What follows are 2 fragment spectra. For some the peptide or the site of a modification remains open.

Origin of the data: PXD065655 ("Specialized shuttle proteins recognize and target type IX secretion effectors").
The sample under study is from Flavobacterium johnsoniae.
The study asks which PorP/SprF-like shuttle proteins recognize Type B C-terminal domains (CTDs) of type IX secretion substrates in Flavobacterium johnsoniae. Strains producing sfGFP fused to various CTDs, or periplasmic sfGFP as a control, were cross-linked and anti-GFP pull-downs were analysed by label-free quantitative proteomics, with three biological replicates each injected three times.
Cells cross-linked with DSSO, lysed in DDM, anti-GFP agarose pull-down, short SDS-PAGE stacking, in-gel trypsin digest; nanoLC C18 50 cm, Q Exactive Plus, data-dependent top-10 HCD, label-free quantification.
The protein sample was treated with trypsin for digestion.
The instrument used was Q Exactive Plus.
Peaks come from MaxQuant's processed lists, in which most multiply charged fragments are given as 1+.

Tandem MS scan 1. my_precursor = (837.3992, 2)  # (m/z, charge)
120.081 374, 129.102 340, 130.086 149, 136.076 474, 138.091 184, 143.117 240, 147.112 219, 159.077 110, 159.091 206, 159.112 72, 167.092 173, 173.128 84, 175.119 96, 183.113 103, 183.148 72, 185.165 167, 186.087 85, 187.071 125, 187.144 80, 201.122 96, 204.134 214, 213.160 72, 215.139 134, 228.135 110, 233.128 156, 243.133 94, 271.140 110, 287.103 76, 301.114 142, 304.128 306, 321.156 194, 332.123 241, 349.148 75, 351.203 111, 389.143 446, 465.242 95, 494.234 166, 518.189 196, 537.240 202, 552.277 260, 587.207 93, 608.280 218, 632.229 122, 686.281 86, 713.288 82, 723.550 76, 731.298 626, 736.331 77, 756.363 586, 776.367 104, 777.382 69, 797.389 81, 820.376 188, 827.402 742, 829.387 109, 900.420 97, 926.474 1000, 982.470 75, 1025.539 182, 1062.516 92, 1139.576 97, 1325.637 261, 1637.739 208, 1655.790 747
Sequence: QYGE[Carbamidomethyl]NVVAGFSNFGK
Confidence: very low
Alternatives: [Carbamidomethyl]-QYGENVVAGFSNFGK - very low
Fragment ions, taking the likeliest candidate: imm. F at 120.081, y1-H2O at 129.102, y1-NH3 at 130.086, imm. Y at 136.076, y1 at 147.112, y2 at 204.134, int. VAG at 228.135, int. E[Carbamidomethyl]N at 301.114, a3 at 321.156, b3-NH3 at 332.123, b3 at 349.148, y3 at 351.203, y4 at 465.242, b4-NH3 at 518.189, y5 at 552.277, b5-NH3 at 632.229, b6-NH3 at 731.298, y7 at 756.363, y8 at 827.402, b7-H2O at 829.387, b8-H2O at 900.420, y9 at 926.474, y10 at 1025.539, y11 at 1139.576, y12 at 1325.637

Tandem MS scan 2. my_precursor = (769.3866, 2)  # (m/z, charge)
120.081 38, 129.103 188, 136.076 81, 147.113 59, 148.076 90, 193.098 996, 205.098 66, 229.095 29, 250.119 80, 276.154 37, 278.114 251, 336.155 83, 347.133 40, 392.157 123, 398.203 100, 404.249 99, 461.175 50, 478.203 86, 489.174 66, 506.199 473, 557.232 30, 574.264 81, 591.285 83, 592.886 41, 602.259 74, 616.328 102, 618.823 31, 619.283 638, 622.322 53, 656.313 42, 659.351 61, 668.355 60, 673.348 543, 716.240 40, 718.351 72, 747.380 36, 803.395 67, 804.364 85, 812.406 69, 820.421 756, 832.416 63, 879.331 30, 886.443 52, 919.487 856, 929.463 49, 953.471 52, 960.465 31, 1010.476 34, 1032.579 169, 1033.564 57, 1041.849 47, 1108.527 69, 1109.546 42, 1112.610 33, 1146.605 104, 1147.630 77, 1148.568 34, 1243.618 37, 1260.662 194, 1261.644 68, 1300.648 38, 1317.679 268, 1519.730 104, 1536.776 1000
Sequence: [Carbamidomethyl]-YGNNIVFGPDKEK
Confidence: medium
Alternatives: none in contention
Fragment ions: imm. F at 120.081, y1-H2O at 129.103, imm. Y at 136.076, y1 at 147.113, a1 at 193.098, int. FG at 205.098, int. NN at 229.095, a2 at 250.119, y2 at 276.154, b2 at 278.114, b3 at 392.157, int. GPDK at 398.203, y3 at 404.249, a4 at 478.203, b4-NH3 at 489.174, b4 at 506.199, a5 at 591.285, b5-NH3 at 602.259, y5 at 616.328, b5 at 619.283, y11-NH3++ at 622.322, y12++ at 659.351, y6 at 673.348, b6 at 718.351, y7-NH3 at 803.395, y7 at 820.421, y8 at 919.487, y9 at 1032.579, y10 at 1146.605, y11-NH3 at 1243.618, y11 at 1260.662, y12-NH3 at 1300.648, y12 at 1317.679